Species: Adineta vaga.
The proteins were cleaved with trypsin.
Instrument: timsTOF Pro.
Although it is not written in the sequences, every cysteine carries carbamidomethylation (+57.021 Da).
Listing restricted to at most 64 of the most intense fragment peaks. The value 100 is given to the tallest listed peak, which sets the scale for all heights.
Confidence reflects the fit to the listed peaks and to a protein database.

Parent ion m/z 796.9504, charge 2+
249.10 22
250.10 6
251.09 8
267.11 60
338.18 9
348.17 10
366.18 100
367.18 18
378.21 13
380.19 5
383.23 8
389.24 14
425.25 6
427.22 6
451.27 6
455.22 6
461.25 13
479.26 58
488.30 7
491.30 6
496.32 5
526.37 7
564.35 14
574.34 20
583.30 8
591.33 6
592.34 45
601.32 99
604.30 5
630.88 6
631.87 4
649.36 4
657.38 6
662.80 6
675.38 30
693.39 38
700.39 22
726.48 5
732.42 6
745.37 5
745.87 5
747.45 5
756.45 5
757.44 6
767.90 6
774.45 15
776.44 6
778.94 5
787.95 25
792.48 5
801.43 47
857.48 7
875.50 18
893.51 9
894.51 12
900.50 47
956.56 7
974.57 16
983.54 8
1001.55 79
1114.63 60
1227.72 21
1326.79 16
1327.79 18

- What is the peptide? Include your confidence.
  EHVLLTVTVPDLEK
Match confidence: 99%
Not ruled out: nothing close

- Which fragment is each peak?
  * 249.10 = b2-H2O
* 267.11 = b2
* 338.18 = a3
* 348.17 = b3-H2O
* 366.18 = b3
* 389.24 = y3
* 451.27 = a4
* 455.22 = internal PDLE
* 461.25 = b4-H2O
* 479.26 = b4
* 564.35 = a5
* 574.34 = b5-H2O
* 583.30 = y5-H2O
* 592.34 = b5
* 601.32 = y5
* 675.38 = b6-H2O
* 693.39 = b6
* 700.39 = y6
* 732.42 = y13++
* 774.45 = b7-H2O
* 787.95 = prec-H2O++
* 801.43 = y7
* 875.50 = b8-H2O
* 893.51 = b8
* 900.50 = y8
* 974.57 = b9-H2O
* 983.54 = y9-H2O
* 1001.55 = y9
* 1114.63 = y10
* 1227.72 = y11
* 1326.79 = y12
* 1327.79 = y12 isotope

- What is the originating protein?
  CS domain-containing protein (XAT740_LOCUS40476, A0A815U6K0, Adineta ricciae), residues 17 to 30 (not unique: other genes encoding it, 1).